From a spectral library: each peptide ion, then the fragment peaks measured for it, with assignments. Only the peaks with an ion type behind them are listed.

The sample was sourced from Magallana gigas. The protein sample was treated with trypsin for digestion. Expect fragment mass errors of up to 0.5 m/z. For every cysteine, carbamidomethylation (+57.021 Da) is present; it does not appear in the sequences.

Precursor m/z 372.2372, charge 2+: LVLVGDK
147.2=11 y1+
185.1=326 a2+
213.1=392 b2+
319.2=67 y3+
326.2=90 b3+
418.3=105 y4+
419.4=23 y4+ M+1
425.4=32 b4+
531.2=999 y5+
532.2=322 y5+ M+1
Estimated confidence: 99%

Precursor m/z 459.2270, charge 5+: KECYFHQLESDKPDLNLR
288.3=138 y2+
402.3=224 y3+
412.7=448 b9+++
418.2=75 b3+
497.4=437 b7++ or y4-H2O+
529.3=999 y9++
553.8=798 b8++
581.2=90 b4+
593.4=748 b14+++
618.4=195 b9++
Estimated confidence: 99%

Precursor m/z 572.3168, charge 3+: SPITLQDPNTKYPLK
298.2=37 b3+
357.4=23 y3+
399.3=51 b4+
481.0=999 y8++
494.3=55 b5-H2O+
511.0=122 y13+++
538.4=85 y9++
543.5=176 y14+++
602.5=148 y10++
640.5=23 b6+
659.0=238 y11++
709.6=778 y12++
749.5=28 y6+
755.4=251 b7+
756.5=115 b7+ M+1
766.1=514 y13++
960.7=25 y8+
Estimated confidence: 99%

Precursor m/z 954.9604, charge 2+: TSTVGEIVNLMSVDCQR
463.2=235 y3+
557.3=74 b6-H2O+
578.2=863 y4+
670.4=67 b7-H2O+
677.4=212 y5+
688.3=71 b7+
764.4=999 y6+
765.4=126 y6+ M+1
769.5=140 b8-H2O+
787.5=111 b8+
810.6=82 y14++
877.3=67 y7-H2O+
883.4=94 b9-H2O+
895.3=706 y7+
896.4=183 y7+ M+1
901.5=70 b9+
996.5=131 b10-H2O+
1008.5=242 y8+
1009.4=80 y8+ M+1
1014.4=256 b10+
1122.5=689 y9+
1123.6=154 y9+ M+1
1127.6=202 b11-H2O+
1145.6=308 b11+
1146.5=62 b11+ M+1
1214.6=68 b12-H2O+
1221.6=542 y10+
1222.5=75 y10+ M+1
1232.7=69 b12+
1313.6=318 b13-H2O+
1331.6=250 b13+
1334.7=208 y11+
1446.7=86 b14+
1520.8=158 y13+
1521.7=69 y13+ M+1
Estimated confidence: 99%